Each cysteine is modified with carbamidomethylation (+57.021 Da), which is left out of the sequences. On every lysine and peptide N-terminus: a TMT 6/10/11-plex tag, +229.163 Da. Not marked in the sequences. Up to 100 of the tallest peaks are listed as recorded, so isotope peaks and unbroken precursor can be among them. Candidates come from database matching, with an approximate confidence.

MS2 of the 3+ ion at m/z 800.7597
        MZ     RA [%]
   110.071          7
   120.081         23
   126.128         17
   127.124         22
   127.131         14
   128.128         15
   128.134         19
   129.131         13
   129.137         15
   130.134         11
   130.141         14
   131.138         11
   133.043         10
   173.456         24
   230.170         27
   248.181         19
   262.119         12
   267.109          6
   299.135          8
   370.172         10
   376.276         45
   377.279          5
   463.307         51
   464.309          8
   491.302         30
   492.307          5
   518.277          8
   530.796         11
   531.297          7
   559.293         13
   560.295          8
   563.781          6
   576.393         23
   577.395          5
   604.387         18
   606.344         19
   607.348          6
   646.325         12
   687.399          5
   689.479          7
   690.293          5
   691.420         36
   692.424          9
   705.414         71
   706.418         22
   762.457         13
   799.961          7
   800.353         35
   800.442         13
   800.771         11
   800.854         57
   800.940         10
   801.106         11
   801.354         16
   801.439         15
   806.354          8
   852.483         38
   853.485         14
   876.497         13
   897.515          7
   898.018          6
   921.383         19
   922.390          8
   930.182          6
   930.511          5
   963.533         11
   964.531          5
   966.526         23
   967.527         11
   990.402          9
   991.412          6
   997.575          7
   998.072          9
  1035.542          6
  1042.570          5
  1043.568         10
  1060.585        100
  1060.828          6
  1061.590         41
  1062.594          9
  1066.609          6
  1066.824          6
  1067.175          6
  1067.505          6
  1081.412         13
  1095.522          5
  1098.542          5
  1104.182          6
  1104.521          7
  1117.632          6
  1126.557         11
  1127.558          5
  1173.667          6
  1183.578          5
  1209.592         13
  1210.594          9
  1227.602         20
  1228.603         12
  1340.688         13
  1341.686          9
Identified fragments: 120.081 immonium F; 126.128 reporter; 127.124 reporter; 127.131 reporter; 128.128 reporter; 128.134 reporter; 129.131 reporter; 129.137 reporter; 130.134 reporter; 130.141 reporter; 131.138 reporter; 133.043 immonium C(cam); 230.170 tag ion; 262.119 int(FN); 299.135 int(PSN); 370.172 int(PSNA); 376.276 y1; 377.279 y1 iso1; 491.302 y2; 492.307 y2 iso1; 530.796 y8++; 531.297 y8++ iso1; 604.387 y3; 606.344 b3; 607.348 b3 iso1; 687.399 b4-H2O; 691.420 y4; 692.424 y4 iso1; 705.414 b4; 706.418 b4 iso1; 762.457 y5; 852.483 b5; 853.485 b5 iso1; 876.497 y6; 963.533 y7; 964.531 y7 iso1; 966.526 b6; 967.527 b6 iso1; 1042.570 y8-H2O; 1043.568 y8-NH3; 1060.585 y8; 1061.590 y8 iso1; 1062.594 y8 iso2; 1126.557 b7; 1127.558 b7 iso1; 1173.667 y9; 1209.592 b8-H2O; 1210.594 b8-H2O iso1; 1227.602 b8; 1228.603 b8 iso1; 1340.688 b9; 1341.686 b9 iso1
Rank 1: QFTVFNCTLPSNASIDK
Confidence: confident, 99%
Alternatives: none found
Chemical formula: C101[13C]8H172N24[15N]2O32S; Calculated monoisotopic mass: 2399.2561 Da; Precursor error: +0.5 ppm; Intensity explained: 63%; Organism: Homo sapiens; Observed mass: 2399.257 Da; Order taken from the database: Q1-T3

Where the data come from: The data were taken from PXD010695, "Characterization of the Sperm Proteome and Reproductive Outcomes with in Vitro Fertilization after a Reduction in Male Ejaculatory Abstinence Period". Organism(s): Homo sapiens. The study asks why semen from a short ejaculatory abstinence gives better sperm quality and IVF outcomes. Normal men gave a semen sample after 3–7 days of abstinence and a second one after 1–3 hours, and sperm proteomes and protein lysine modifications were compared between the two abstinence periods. Conditions of this sample: material: sperm from semen; clinical group: normal. Digestion: trypsin. Fragmentation: HCD; instrument: Orbitrap Fusion.